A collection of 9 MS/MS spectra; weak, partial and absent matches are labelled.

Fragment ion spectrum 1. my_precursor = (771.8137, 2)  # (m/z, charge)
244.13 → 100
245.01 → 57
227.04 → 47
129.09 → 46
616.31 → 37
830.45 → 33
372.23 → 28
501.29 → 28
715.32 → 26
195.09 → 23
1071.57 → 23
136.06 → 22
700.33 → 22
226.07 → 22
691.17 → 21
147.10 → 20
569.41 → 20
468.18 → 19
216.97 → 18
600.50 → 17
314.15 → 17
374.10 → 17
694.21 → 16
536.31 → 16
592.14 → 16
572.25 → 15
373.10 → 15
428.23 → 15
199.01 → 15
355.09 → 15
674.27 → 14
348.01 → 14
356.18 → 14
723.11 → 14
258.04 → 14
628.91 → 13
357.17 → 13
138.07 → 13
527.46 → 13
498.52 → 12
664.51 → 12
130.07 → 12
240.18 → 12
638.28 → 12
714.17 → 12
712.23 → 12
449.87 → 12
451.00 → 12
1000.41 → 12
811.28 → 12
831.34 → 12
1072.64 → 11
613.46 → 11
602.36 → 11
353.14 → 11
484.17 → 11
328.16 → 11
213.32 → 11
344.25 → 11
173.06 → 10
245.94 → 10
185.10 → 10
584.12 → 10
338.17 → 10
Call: EDEAS(+79.97)TDVDEKPK, possible, 55%; else EDEAST(+79.97)DVDEKPK, possible, 45%
The fragments leave the site open.
Protein's organism: Mus musculus
Peak annotations, taking the likeliest candidate: y1 (147.10), y2 (244.13), y3 (372.23), y4 (501.29), y5 (616.31), y6 (715.32), y7 (830.45), b3 (374.10), y1-H2O (129.09), y9-H3PO4 (1000.41), y10-H3PO4 (1071.57), b2-H2O (227.04), a2 (216.97), a5 (584.12), prec-H3PO4²⁺ (723.11), y7 13C (831.34), y10-H3PO4 13C (1072.64)

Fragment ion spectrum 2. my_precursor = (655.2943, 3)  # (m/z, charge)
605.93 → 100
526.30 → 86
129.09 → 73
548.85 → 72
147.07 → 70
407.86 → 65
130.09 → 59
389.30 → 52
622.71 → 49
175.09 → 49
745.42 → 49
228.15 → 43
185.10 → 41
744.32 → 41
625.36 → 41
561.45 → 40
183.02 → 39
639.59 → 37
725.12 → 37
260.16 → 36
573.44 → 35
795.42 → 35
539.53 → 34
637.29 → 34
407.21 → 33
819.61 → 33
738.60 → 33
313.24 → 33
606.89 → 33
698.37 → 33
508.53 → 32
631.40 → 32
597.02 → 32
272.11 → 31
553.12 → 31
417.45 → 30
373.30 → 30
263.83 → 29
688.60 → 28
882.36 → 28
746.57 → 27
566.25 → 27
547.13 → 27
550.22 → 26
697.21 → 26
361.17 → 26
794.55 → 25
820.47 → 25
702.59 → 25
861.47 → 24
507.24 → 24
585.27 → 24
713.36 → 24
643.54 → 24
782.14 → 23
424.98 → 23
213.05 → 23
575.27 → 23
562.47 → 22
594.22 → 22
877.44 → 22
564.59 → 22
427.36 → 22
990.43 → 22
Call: LNFS(+79.97)HGTHEYHAETIK, likely, 65%; else LNFSHGT(+79.97)HEYHAETIK, unlikely, 30%
The fragments leave the site open.
Protein's organism: Mus musculus
Peak annotations, taking the likeliest candidate: y1 (147.07), y2 (260.16), y3 (361.17), y5 (561.45), y6 (698.37), y7 (861.47), y8 (990.43), y9²⁺ (564.59), y11²⁺ (643.54), y13²⁺ (795.42), b2 (228.15), b11²⁺ (702.59), y1-H2O (129.09), prec-H3PO4³⁺ (622.71)

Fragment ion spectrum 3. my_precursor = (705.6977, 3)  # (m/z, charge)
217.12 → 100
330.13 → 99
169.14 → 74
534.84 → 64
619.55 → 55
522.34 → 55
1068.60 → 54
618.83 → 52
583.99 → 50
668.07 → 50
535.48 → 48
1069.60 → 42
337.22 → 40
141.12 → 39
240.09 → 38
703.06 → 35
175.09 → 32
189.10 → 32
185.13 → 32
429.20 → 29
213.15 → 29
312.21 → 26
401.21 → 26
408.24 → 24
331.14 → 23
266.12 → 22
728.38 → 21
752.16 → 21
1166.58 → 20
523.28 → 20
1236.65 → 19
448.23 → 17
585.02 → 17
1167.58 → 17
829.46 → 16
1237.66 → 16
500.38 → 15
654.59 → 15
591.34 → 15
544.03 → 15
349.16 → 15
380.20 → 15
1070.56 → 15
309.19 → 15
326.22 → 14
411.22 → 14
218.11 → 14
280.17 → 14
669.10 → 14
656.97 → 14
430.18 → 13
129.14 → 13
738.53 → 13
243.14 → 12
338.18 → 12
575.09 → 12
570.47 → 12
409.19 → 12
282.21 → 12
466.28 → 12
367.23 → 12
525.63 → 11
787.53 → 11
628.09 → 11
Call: SELVLAPAPAPAATHS(+79.97)PLHR, confident, 98%
Matched intensity: 55%
Protein's organism: Mus musculus
Order not shown by the fragments: S1-E2, P7-A8, P11-S16
Peak annotations: y1 (175.09), y2 (312.21), y3²⁺ (213.15), y4 (522.34), y10 (1166.58), y10²⁺ (583.99), y11²⁺ (619.55), y12²⁺ (668.07), y14²⁺ (752.16), y15²⁺ (787.53), y15³⁺ (525.63), b2 (217.12), b3 (330.13), b4 (429.20), y3-NH3 (408.24), y5-H3PO4 (591.34), y6-H3PO4 (728.38), y7-H3PO4 (829.46), y10-H3PO4²⁺ (534.84), y11-H3PO4²⁺ (570.47), y12-H3PO4 (1236.65), y13-H3PO4²⁺ (654.59), y15-H3PO4²⁺ (738.53), b4-H2O (411.22), b10-H2O²⁺ (466.28), a2 (189.10), a4 (401.21), y14-H3PO4²⁺ or y13²⁺ (703.06), y4 13C (523.28), y10 13C (1167.58)

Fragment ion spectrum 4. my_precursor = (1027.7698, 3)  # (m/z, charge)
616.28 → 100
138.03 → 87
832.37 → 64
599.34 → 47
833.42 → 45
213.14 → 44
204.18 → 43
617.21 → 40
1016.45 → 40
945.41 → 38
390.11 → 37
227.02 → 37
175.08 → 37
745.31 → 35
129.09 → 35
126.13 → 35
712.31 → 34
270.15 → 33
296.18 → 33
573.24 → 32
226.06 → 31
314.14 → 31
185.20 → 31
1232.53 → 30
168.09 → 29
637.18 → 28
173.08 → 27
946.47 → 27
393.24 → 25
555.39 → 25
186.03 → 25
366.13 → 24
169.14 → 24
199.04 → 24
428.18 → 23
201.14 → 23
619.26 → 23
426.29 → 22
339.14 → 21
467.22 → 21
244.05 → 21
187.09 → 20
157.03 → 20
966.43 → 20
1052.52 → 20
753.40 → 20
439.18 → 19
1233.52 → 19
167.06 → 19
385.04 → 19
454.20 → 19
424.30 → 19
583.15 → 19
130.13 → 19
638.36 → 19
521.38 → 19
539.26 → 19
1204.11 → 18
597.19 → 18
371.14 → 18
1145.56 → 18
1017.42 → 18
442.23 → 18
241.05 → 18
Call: no peptide assigned

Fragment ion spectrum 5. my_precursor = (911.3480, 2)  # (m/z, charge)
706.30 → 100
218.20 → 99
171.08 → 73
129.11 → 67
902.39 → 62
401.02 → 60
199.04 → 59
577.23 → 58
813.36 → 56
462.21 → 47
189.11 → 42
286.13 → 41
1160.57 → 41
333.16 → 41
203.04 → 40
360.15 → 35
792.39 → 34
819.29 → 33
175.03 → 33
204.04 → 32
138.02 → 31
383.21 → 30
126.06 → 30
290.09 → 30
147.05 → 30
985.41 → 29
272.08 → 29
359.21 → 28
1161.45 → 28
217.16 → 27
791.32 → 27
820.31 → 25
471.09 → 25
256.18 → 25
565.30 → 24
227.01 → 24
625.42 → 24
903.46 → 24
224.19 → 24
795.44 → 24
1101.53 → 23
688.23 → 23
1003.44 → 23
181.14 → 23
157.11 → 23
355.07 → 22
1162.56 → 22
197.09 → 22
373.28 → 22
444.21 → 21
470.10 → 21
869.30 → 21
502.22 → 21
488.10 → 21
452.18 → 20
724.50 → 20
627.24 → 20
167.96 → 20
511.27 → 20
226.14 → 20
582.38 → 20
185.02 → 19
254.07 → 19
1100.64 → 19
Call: ESSDSTNTT(+79.97)IEDEDAK, likely, 65%; else ESSDSTNT(+79.97)TIEDEDAK, unlikely, 20%
The fragments leave the site open.
Protein's organism: Mus musculus
Peak annotations, taking the likeliest candidate: y1 (147.05), y2 (218.20), y3 (333.16), y4 (462.21), y5 (577.23), y6 (706.30), y7 (819.29), y9 (1101.53), b2 (217.16), y1-H2O (129.11), y4-H2O (444.21), y6-H2O (688.23), y9-H3PO4 (1003.44), y9-H3PO4²⁺ (502.22), b2-H2O (199.04), b3-H2O (286.13), b4-H2O (401.02), b5-H2O (488.10), a2 (189.11)

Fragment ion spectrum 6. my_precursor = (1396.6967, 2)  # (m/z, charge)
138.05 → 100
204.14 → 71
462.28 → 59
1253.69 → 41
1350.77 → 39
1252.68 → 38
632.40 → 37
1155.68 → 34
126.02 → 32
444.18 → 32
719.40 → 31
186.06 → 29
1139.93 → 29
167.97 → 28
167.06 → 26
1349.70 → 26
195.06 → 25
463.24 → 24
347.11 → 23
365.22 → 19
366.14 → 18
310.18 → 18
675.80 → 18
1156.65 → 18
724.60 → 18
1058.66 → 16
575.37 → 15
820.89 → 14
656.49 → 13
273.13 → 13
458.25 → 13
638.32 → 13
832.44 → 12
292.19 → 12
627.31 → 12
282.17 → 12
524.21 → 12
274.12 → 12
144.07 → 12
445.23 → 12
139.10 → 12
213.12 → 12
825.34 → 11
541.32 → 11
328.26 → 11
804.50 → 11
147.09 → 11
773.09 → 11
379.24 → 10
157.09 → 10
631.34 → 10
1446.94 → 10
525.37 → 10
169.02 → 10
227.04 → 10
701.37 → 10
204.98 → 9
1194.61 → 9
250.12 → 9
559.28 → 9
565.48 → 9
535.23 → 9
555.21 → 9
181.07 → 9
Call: ETPAPPPST(+79.97)PPPPPPPPPEISPSTSLK, possible, 45%; else ET(+79.97)PAPPPSTPPPPPPPPPEISPSTSLK, unlikely, 35%; else ETPAPPPS(+79.97)TPPPPPPPPPEISPSTSLK, unlikely, 15%
The fragments leave the site open.
Protein's organism: Mus musculus
Peak annotations, taking the likeliest candidate: y1 (147.09), y3 (347.11), y5 (535.23), y6 (632.40), y7 (719.40), y8 (832.44), y10 (1058.66), y11 (1155.68), y12 (1252.68), y13 (1349.70), y16²⁺ (820.89), b3 (328.26), y7-H2O (701.37), b2-H2O (213.12), b3-H2O (310.18), b6-H2O (575.37), y11 13C (1156.65)

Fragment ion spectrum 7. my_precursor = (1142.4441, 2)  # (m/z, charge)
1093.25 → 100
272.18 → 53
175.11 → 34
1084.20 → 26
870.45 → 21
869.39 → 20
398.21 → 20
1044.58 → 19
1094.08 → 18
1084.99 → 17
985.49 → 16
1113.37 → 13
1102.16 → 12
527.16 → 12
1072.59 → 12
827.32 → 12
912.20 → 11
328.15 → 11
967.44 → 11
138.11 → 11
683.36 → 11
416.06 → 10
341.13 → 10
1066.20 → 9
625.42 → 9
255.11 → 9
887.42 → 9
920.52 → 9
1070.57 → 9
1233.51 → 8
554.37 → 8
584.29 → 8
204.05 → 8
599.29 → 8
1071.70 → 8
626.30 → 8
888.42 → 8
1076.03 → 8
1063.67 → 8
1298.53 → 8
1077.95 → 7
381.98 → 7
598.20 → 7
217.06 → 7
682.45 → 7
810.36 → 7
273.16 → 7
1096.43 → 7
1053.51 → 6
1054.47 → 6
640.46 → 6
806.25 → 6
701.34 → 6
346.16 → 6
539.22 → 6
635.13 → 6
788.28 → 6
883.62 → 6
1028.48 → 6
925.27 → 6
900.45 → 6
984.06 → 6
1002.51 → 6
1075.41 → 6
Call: no confident match

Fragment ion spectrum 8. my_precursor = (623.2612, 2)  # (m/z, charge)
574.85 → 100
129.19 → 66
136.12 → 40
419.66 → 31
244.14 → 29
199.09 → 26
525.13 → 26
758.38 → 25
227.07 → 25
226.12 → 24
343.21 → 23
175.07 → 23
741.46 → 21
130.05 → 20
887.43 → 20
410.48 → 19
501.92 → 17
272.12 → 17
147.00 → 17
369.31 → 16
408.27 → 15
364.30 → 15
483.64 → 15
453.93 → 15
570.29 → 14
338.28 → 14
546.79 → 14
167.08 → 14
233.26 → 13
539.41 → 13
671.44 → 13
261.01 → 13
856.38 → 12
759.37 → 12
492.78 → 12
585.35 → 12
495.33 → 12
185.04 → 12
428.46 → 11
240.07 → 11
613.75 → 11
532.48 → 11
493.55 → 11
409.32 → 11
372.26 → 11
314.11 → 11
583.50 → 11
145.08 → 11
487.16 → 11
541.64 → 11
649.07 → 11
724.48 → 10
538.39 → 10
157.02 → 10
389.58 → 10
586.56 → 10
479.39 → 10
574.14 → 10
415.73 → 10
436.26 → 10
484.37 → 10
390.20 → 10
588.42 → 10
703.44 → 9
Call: YPESTTGS(+79.97)PAR, possible, 40%; else YPESTT(+79.97)GSPAR, unlikely, 25%; else YPEST(+79.97)TGSPAR, unlikely, 25%; else YPES(+79.97)TTGSPAR, unlikely, 10%
The fragments leave the site open.
Protein's organism: Mus musculus
Peak annotations, taking the likeliest candidate: y1 (175.07), y3 (343.21), y8 (856.38), b2 (261.01), b3 (390.20), y1-H2O (157.02), y6-H3PO4 (570.29), y7-H3PO4 (671.44), y8-H3PO4 (758.38), y8-H2O²⁺ (419.66), y9-H3PO4 (887.43), b3-H2O (372.26), a2 (233.26), y8-H3PO4 13C (759.37)

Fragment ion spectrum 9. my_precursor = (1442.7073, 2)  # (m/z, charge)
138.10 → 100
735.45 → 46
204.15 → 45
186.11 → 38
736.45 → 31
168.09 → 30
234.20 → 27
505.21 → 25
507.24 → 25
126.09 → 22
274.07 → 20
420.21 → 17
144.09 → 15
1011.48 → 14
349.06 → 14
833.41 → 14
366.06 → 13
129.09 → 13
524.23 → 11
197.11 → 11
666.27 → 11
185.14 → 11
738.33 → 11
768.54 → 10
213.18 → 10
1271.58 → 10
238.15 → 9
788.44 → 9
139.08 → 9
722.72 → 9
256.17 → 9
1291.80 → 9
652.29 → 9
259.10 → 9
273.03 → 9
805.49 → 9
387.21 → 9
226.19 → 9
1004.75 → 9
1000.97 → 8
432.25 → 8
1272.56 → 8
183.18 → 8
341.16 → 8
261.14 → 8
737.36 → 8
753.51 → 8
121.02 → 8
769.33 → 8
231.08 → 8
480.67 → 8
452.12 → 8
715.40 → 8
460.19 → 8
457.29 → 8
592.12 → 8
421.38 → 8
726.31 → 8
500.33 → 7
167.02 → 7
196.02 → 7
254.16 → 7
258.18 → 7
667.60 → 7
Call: no reliable match

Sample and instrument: The sample was sourced from Mus musculus. Measured on Orbitrap Fusion Lumos. Fragment m/z values are accurate only to about 0.5.